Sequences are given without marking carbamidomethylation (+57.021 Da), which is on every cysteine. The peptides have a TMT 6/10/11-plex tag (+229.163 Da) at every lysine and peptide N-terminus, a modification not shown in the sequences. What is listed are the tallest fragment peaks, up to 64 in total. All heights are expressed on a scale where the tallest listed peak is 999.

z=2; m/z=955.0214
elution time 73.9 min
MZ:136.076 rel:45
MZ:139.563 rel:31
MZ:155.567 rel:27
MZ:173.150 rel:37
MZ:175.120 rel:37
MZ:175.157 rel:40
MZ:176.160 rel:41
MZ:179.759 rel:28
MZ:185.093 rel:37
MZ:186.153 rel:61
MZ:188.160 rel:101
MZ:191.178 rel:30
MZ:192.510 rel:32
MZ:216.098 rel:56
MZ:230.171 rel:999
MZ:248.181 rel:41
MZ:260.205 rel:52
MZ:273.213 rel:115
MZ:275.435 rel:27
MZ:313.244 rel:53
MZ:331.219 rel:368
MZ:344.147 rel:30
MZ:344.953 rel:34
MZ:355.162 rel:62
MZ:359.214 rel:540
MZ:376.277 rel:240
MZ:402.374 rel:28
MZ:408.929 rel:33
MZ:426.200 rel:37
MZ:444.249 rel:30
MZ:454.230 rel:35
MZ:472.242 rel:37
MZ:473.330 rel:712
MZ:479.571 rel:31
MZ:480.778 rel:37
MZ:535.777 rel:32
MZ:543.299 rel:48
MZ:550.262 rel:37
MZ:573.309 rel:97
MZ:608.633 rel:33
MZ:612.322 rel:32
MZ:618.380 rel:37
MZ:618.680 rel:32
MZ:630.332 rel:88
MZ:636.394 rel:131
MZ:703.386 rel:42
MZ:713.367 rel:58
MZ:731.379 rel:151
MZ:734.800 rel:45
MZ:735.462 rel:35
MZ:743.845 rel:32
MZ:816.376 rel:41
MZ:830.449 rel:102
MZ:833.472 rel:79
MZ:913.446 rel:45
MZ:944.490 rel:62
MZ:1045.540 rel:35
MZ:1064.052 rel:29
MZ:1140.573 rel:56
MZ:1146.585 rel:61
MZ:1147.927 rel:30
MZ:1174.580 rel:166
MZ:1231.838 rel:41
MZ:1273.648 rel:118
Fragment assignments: 136.076 imm(Y); 185.093 internal-PS; 216.098 internal-NT; 230.171 tag ion; 331.219 a1; 359.214 b1; 376.277 y1; 472.242 internal-PSSTV; 473.330 y2; 543.299 b3; 612.322 b4-H2O; 618.380 y3-H2O; 630.332 b4; 636.394 y3; 703.386 a5; 713.367 b5-H2O; 731.379 b5; 735.462 y4; 830.449 b6; 944.490 b7; 1045.540 b8; 1146.585 a9; 1174.580 b9; 1273.648 b10
Top candidate: EPSSTVNTEVYPK, 0.99
Mods: only the fixed ones | Calculated monoisotopic mass: 1908.0246 Da | From protein: Synaptosomal-associated protein 29 (Snap29, Q9ERB0) | Position in protein: 181-193 | Observed mass: 1908.028 Da | Stretches of unproven order: P2-S3

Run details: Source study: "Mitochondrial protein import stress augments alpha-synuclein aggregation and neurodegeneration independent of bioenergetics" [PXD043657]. The sample analysed here came from Mus musculus. Recorded for this sample: material: spinal cord, Triton X-100 insoluble fraction; extract: 0.5% Triton X-100 insoluble fraction. The proteins had been digested by trypsin. The data come from Orbitrap Fusion Lumos.